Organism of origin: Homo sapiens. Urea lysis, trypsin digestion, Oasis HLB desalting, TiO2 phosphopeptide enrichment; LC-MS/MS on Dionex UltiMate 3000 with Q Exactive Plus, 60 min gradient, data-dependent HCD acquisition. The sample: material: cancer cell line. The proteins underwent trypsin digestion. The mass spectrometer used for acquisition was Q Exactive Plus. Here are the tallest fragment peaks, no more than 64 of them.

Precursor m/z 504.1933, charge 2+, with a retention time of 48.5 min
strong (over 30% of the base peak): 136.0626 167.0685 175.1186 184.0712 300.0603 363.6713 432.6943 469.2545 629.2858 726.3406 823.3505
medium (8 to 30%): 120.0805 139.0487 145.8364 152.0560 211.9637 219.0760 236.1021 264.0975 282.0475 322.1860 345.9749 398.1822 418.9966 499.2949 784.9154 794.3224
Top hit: NS[+79.9663]PC[+57.0215]FFR [99%]
Modified residues: phosphorylation on S2 and carbamidomethylation on C4; Elemental formula: C41H59N12O14PS; Monoisotopic mass: 1006.3732 Da; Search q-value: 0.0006; Protein's organism: Homo sapiens; Measured neutral mass: 1006.372 Da; Stretches of unproven order: N1-S2
Annotation:
- F immonium, 120.0805
- y1, 175.1186
- b2-H3PO4, 184.0712
- b2, 282.0475
- y2, 322.1860
- y5^2+, 363.6713
- y6-H3PO4^2+, 398.1822
- y3, 469.2545
- y4, 629.2858
- y5, 726.3406